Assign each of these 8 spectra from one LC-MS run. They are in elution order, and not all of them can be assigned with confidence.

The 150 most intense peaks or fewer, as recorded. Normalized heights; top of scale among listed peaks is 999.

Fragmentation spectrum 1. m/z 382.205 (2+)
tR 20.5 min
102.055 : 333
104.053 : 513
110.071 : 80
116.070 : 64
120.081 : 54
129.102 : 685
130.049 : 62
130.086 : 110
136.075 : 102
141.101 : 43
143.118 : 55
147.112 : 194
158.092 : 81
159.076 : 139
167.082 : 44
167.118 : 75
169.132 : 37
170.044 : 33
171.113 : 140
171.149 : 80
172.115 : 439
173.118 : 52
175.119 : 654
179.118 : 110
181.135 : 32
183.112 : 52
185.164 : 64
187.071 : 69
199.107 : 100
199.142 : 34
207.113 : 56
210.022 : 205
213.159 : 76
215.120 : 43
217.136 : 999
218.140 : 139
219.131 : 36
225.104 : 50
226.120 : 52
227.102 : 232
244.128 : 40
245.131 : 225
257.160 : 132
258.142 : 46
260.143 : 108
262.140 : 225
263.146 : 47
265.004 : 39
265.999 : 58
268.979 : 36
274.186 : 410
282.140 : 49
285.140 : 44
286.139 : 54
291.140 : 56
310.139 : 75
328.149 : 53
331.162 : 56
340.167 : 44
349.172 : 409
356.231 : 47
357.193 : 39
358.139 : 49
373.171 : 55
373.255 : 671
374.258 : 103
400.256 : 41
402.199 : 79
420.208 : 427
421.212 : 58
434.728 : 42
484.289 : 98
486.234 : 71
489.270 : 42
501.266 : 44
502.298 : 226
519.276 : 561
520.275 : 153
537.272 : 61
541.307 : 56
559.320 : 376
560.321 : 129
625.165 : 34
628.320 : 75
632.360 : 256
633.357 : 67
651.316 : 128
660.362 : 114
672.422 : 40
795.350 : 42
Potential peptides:
- MLVASDK | confident
Modified residues: none | Matched intensity: 42% | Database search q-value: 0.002 | Stretches of unproven order: none
Peak identities: 104.053 -> M immonium, 129.102 -> y1-H2O, 130.086 -> y1-NH3, 147.112 -> y1, 217.136 -> a2, 218.140 -> a2 iso1, 244.128 -> y2-H2O, 245.131 -> b2, 260.143 -> y5(2+), 262.140 -> y2, 263.146 -> y2 iso1, 331.162 -> y3-H2O, 349.172 -> y3, 373.171 -> internal VASD, 402.199 -> y4-H2O, 420.208 -> y4, 421.212 -> y4 iso1, 501.266 -> y5-H2O, 519.276 -> y5, 520.275 -> y5 iso1, 632.360 -> y6

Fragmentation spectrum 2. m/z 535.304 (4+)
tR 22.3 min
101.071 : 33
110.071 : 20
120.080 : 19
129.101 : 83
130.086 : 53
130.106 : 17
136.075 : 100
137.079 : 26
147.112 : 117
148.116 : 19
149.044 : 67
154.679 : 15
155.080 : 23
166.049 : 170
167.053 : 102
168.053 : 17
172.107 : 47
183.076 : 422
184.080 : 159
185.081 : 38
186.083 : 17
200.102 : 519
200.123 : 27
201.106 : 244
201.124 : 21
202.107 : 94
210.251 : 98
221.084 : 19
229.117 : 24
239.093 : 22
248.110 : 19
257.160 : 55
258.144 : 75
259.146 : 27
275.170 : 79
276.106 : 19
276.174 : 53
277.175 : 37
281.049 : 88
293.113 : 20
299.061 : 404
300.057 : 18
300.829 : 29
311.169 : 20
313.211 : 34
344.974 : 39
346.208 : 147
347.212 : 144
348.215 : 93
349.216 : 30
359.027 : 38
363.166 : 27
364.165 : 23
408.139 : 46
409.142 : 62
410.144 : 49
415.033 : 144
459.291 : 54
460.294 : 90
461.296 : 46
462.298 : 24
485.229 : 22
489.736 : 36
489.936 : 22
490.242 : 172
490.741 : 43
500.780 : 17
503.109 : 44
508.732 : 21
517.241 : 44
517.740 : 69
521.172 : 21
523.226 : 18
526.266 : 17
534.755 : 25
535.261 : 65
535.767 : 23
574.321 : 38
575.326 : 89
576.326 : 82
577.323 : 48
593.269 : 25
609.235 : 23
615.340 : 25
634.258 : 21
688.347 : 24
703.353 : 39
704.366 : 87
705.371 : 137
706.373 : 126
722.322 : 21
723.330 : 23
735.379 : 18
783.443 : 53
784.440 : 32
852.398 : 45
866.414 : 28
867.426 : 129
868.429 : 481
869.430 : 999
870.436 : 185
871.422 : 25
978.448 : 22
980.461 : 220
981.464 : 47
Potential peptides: unassigned

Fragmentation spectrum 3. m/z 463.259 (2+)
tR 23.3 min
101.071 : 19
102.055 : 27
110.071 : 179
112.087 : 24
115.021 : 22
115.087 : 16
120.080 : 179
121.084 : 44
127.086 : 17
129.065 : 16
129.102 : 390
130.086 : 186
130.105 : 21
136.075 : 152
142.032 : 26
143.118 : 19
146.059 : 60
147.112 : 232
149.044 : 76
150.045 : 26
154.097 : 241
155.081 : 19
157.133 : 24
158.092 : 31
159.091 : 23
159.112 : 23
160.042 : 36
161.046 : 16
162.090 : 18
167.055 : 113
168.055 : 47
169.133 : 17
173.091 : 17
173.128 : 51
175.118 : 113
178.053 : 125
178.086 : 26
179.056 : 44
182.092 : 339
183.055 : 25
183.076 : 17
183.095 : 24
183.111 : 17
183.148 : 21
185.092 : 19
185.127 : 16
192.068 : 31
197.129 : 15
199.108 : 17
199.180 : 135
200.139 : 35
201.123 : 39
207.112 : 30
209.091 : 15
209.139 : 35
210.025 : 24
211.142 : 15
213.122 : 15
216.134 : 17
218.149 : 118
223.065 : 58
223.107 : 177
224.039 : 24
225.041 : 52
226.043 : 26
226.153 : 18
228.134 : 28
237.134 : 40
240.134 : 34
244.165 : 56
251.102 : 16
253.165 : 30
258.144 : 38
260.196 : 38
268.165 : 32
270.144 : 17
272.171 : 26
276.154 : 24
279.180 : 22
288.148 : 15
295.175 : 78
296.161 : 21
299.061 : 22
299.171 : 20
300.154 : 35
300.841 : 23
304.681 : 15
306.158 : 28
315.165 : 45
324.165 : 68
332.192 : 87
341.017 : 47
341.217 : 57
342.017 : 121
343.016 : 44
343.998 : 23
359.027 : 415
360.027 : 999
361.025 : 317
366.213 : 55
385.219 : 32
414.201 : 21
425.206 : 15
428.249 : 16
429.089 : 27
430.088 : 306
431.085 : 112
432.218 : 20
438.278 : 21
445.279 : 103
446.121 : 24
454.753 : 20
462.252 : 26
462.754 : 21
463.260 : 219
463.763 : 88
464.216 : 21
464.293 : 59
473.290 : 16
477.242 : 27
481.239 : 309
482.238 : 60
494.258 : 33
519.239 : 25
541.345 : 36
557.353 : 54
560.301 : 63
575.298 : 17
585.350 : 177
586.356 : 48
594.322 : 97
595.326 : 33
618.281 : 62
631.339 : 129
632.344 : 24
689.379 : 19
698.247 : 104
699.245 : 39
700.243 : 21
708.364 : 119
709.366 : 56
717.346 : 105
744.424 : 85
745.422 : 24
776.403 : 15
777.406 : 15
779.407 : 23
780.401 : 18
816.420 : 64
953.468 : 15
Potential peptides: no reliable match

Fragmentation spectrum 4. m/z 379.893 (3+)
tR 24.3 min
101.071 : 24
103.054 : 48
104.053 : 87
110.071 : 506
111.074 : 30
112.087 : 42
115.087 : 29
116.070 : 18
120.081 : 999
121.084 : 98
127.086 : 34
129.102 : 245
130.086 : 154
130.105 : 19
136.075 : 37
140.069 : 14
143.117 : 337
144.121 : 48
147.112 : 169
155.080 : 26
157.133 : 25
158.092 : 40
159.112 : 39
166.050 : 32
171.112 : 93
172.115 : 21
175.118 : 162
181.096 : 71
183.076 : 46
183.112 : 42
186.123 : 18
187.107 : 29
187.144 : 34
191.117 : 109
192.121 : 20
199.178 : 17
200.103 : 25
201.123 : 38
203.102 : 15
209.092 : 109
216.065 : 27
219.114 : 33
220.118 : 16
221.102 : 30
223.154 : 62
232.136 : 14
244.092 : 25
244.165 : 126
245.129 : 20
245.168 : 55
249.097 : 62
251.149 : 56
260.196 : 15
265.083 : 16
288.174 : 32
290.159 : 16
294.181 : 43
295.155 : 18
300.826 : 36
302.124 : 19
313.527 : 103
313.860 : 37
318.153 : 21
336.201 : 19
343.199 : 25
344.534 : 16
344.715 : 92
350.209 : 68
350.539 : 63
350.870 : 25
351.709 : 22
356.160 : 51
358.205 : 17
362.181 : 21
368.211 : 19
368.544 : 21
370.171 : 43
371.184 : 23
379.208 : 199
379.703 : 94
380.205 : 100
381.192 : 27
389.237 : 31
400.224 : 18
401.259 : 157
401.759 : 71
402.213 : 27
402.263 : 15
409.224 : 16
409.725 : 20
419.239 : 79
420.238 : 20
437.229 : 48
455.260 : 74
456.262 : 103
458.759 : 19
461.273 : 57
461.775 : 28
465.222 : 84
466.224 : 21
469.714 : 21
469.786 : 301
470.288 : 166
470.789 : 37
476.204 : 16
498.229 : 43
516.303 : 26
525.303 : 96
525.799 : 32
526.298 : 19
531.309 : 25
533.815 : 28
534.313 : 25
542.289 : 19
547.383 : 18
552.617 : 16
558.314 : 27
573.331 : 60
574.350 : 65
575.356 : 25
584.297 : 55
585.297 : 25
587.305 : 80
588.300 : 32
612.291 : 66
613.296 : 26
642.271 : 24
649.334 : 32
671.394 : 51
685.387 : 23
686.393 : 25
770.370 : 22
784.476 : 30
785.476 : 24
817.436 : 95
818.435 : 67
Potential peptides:
- AQHLLRPFR | confident
Modified residues: none | Matched intensity: 46% | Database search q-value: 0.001 | Stretches of unproven order: P7-F8
Peak identities: 101.071 -> Q immonium, 110.071 -> H immonium, 111.074 -> H immonium iso1, 112.087 -> R-NH3 immonium, 120.081 -> F immonium, 121.084 -> F immonium iso1, 158.092 -> y1-NH3, 175.118 -> y1, 183.076 -> b2-NH3, 200.103 -> b2, 223.154 -> internal HL-CO, 245.129 -> internal PF, 251.149 -> internal HL, 288.174 -> y4(2+), 313.527 -> y7(3+), 313.860 -> y7(3+) iso1, 336.201 -> y5-NH3(2+), 344.715 -> y5(2+), 351.709 -> b6-NH3(2+), 379.208 -> internal QHL, 401.259 -> y6(2+), 401.759 -> y6(2+) iso1, 402.213 -> y3-NH3, 402.263 -> y6(2+) iso2, 419.239 -> y3, 461.273 -> y7-NH3(2+), 461.775 -> y7-NH3(2+) iso1, 469.786 -> y7(2+), 470.288 -> y7(2+) iso1, 470.789 -> y7(2+) iso2, 525.303 -> y8-NH3(2+), 533.815 -> y8(2+), 534.313 -> y8(2+) iso1, 558.314 -> y4-NH3, 671.394 -> y5-NH3, 784.476 -> y6-NH3, 785.476 -> y6-NH3 iso1

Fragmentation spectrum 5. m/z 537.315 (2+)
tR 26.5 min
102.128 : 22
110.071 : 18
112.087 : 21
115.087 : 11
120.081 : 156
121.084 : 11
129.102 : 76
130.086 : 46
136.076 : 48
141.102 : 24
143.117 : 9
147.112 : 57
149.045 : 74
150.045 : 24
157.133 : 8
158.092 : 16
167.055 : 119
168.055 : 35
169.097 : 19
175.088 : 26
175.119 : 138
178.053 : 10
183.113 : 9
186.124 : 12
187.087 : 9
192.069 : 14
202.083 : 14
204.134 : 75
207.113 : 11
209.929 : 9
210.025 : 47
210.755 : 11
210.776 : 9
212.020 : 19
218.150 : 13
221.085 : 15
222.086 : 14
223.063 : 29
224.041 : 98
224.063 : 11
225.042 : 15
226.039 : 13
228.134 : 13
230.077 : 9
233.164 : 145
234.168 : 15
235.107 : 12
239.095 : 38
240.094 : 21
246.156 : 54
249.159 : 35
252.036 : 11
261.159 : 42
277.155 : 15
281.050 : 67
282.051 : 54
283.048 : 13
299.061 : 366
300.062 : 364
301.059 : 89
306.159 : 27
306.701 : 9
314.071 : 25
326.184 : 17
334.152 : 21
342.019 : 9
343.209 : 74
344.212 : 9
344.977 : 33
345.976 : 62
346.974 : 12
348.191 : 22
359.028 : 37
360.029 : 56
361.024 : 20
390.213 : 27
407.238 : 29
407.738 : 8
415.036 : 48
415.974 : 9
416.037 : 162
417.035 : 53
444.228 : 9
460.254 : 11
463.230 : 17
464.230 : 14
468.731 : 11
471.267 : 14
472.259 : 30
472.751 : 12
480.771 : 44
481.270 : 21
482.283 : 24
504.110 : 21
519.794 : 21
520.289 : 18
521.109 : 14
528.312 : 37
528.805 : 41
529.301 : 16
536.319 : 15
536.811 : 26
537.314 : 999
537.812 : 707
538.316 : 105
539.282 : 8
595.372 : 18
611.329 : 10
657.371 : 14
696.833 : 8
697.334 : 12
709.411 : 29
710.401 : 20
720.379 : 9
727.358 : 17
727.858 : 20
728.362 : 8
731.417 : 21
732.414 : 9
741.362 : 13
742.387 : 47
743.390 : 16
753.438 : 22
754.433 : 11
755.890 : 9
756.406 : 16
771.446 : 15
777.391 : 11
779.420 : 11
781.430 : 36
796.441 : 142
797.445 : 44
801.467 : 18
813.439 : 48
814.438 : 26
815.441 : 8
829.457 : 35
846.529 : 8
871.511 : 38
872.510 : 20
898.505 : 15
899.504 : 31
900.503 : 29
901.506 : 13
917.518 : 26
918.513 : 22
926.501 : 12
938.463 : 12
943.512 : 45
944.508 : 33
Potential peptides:
- LFSNLRPAR | probable
Modified residues: none | Matched intensity: 48% | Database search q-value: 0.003 | Stretches of unproven order: L5-R6
Peak identities: 112.087 -> R-NH3 immonium, 120.081 -> F immonium, 121.084 -> F immonium iso1, 158.092 -> y1-NH3, 175.119 -> y1, 233.164 -> a2, 234.168 -> a2 iso1, 246.156 -> y2, 261.159 -> b2, 306.701 -> y5(2+), 326.184 -> y3-NH3, 343.209 -> y3, 344.212 -> y3 iso1, 348.191 -> b3, 407.238 -> y7(2+), 407.738 -> y7(2+) iso1, 444.228 -> b4-H2O, 471.267 -> internal SNLR, 472.259 -> y8-NH3(2+), 480.771 -> y8(2+), 481.270 -> y8(2+) iso1, 482.283 -> y4-NH3, 528.312 -> precursor-H2O(2+), 528.805 -> precursor-NH3(2+), 529.301 -> precursor-NH3(2+) iso1, 537.314 -> precursor(2+), 537.812 -> precursor(2+) iso1, 538.316 -> precursor(2+) iso2, 595.372 -> y5-NH3, 709.411 -> y6-NH3, 731.417 -> b6, 732.414 -> b6 iso1, 796.441 -> y7-NH3, 797.445 -> y7-NH3 iso1, 871.511 -> a8, 872.510 -> a8 iso1, 899.504 -> b8, 900.503 -> b8 iso1, 901.506 -> b8 iso2, 943.512 -> y8-NH3, 944.508 -> y8-NH3 iso1

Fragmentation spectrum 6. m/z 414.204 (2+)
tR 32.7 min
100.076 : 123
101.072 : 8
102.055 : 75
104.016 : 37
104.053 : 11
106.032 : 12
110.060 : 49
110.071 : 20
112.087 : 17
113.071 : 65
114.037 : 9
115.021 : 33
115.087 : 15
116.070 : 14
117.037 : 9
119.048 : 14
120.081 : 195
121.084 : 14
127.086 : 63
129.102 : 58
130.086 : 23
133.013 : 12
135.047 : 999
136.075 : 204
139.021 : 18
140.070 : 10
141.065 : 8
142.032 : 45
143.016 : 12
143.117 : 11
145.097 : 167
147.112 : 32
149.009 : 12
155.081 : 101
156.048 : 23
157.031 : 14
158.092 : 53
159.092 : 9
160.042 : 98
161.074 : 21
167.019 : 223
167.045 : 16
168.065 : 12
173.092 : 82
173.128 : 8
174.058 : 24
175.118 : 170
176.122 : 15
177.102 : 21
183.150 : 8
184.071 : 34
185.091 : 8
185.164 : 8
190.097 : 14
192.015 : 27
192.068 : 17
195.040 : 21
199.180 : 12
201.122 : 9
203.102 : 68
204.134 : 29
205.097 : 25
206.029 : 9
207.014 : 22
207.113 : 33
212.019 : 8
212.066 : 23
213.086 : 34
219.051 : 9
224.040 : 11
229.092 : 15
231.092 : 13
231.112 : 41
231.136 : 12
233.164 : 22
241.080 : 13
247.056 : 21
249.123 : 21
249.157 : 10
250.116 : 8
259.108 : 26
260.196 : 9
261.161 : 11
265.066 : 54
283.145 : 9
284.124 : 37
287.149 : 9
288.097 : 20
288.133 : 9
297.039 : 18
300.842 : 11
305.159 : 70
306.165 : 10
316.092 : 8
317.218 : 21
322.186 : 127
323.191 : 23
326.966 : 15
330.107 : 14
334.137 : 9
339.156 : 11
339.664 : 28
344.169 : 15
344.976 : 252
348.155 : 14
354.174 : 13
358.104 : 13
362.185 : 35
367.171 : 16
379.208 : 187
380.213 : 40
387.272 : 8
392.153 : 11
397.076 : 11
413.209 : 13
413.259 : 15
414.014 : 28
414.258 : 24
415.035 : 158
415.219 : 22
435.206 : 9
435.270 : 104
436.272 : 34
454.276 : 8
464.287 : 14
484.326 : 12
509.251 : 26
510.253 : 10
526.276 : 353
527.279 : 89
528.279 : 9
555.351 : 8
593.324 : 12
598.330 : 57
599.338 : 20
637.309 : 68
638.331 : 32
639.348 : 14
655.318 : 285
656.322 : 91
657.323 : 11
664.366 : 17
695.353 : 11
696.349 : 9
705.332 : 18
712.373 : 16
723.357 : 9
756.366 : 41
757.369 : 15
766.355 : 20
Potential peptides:
- ATEFGFR | confident
Modified residues: none | Matched intensity: 36% | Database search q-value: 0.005 | Stretches of unproven order: none
Peak identities: 102.055 -> E immonium, 112.087 -> R-NH3 immonium, 120.081 -> F immonium, 121.084 -> F immonium iso1, 145.097 -> a2, 155.081 -> b2-H2O, 158.092 -> y1-NH3, 173.092 -> b2, 175.118 -> y1, 176.122 -> y1 iso1, 284.124 -> b3-H2O, 305.159 -> y2-NH3, 306.165 -> y2-NH3 iso1, 322.186 -> y2, 323.191 -> y2 iso1, 334.137 -> internal EFG, 362.185 -> y3-NH3, 379.208 -> y3, 380.213 -> y3 iso1, 509.251 -> y4-NH3, 510.253 -> y4-NH3 iso1, 526.276 -> y4, 527.279 -> y4 iso1, 528.279 -> y4 iso2, 637.309 -> y5-H2O, 655.318 -> y5, 656.322 -> y5 iso1, 657.323 -> y5 iso2, 756.366 -> y6, 757.369 -> y6 iso1

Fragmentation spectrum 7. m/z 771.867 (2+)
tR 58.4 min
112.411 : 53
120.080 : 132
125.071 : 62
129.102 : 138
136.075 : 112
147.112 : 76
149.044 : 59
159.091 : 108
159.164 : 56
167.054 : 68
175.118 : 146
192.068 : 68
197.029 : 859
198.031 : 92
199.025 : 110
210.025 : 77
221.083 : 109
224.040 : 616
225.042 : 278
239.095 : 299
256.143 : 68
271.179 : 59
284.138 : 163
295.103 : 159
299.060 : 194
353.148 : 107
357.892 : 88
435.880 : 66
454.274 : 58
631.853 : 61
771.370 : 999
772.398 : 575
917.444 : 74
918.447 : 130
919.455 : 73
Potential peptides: unknown

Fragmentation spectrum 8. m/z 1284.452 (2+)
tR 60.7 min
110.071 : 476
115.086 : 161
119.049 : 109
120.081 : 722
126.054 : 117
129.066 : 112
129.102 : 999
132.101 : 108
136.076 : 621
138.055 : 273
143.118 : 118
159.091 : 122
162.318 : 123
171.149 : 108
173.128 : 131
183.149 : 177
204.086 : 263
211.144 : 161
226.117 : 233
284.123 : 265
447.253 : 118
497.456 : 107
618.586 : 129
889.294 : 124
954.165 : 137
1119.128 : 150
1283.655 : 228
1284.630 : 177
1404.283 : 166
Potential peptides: no peptide assigned

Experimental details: Cleavage enzyme: trypsin. Which instrument? Q Exactive HF.